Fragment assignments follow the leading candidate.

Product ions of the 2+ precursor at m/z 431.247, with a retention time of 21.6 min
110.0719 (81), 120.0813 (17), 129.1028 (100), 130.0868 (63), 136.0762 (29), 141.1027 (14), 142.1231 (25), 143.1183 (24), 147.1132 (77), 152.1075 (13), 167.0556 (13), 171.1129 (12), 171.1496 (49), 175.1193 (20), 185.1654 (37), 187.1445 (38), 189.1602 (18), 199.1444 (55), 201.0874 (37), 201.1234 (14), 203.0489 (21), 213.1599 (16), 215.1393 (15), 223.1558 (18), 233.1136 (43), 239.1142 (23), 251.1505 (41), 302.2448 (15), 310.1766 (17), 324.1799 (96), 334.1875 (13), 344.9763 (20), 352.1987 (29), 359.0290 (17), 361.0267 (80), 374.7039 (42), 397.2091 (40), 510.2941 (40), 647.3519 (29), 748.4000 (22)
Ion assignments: y1 = 147.1132, y2 = 310.1766, y3 = 397.2091, y4 = 510.2941, y5 = 647.3519, y5++ = 324.1799, y6 = 748.4000, y6++ = 374.7039, b2 = 215.1393, b3 = 352.1987, y1-H2O = 129.1028, y1-NH3 = 130.0868, b3-H2O = 334.1875, a2 = 187.1445, internal-LS = 201.1234, internal-HL-CO = 223.1558, internal-TH = 239.1142, internal-HL = 251.1505, imm(H) = 110.0719, imm(Y) = 136.0762
Ranking:
- LTHLSYK - firm, 99%
Calculated mass: 860.4756 Da
Explained intensity: 60%
Bond coverage: 6 of 6
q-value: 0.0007
From protein: Protein LRATD2 (LRATD2, Q96KN1)
Protein's organism: Homo sapiens
Measured neutral mass: 860.479 Da

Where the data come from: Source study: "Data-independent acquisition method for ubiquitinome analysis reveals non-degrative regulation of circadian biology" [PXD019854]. Origin (species): Homo sapiens. The sample: strain: U2OS; material: cells; treatment: MG132 (proteasome inhibitor); dose: 10 µM; time: 4 h; medium: DMEM with 10% fetal bovine serum; extract: diGly (K-ε-GG) antibody enrichment; fraction: pool P2. Proteins were subjected to digestion with trypsin. Instrument: Q Exactive, HCD.